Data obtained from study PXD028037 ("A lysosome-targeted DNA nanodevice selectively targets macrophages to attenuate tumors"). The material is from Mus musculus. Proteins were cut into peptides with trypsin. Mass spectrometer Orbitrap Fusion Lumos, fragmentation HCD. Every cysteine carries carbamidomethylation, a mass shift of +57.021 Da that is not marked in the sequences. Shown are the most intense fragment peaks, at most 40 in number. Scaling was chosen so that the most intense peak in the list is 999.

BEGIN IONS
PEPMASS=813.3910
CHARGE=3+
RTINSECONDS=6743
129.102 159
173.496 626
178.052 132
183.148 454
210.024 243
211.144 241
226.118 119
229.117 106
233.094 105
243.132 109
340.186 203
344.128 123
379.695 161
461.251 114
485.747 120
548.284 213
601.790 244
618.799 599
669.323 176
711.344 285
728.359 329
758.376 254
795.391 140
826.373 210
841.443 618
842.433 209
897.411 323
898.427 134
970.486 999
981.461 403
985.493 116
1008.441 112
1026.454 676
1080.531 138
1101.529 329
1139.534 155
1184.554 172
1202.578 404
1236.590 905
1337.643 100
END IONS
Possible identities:
  KPQESSAIEMTPIEADYSWQK (prob. 0.99)
Chemical formula: C107H164N26O37S
Calculated monoisotopic mass: 2437.1471 Da
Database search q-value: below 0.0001
Protein: DENN domain-containing protein 4C (Dennd4c, A6H8H2)
Species: Mus musculus
Precursor neutral mass: 2437.151 Da
Residues whose order the peaks leave open: K1-A7, W19-K21
Labelled peaks: 129.102 y1-H2O; 183.148 internal-PI-CO; 211.144 internal-PI; 226.118 internal-PQ; 233.094 internal-MT; 340.186 internal-PIE; 461.251 y3; 485.747 b9++; 548.284 y4; 601.790 b11++; 618.799 y10++; 669.323 y11++; 711.344 y5; 728.359 b7; 826.373 y6; 841.443 b8; 897.411 y7; 970.486 b9; 1008.441 y8-H2O; 1026.454 y8; 1101.529 b10; 1139.534 y9; 1184.554 b11-H2O; 1202.578 b11; 1236.590 y10; 1337.643 y11